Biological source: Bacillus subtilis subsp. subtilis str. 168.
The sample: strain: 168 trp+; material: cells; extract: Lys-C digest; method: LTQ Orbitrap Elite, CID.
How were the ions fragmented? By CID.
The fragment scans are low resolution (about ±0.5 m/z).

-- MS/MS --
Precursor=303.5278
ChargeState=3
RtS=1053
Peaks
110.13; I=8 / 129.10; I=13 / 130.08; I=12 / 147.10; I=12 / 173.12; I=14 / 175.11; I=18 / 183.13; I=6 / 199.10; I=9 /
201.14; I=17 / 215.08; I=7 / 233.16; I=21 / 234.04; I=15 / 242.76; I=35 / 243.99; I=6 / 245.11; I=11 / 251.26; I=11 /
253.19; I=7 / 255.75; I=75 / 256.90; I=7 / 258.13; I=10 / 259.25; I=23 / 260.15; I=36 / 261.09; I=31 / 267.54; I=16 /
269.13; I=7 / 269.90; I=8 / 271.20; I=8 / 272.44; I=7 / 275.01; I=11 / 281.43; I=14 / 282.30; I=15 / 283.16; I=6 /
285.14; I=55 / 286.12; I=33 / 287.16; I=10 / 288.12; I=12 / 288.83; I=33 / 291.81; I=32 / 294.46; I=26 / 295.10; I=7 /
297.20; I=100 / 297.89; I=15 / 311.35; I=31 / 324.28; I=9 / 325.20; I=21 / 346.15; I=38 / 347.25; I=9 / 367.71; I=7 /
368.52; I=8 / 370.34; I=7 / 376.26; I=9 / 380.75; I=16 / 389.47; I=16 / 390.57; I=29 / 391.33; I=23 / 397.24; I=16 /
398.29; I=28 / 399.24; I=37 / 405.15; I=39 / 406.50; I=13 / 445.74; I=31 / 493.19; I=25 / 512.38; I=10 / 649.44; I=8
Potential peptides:
1) LRELHLK (prob. 99%)
Mods: none; Formula: C41H73N13O10; Matched intensity: 22%; Backbone bonds with an ion: 5 of 6; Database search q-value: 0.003; From protein: Mannose-6-phosphate isomerase ManA (manA, O31646); Protein positions: 205-211
Identified fragments: y4++ (255.75), b3+ (399.24), y2+ (260.15), y6++ (398.29), b5++ (325.20), y3+ (397.24), y1-H2O+ (129.10), y1+ (147.10), b4+ (512.38), b5+ (649.44), immonium H (110.13), b2-NH3+ (253.19)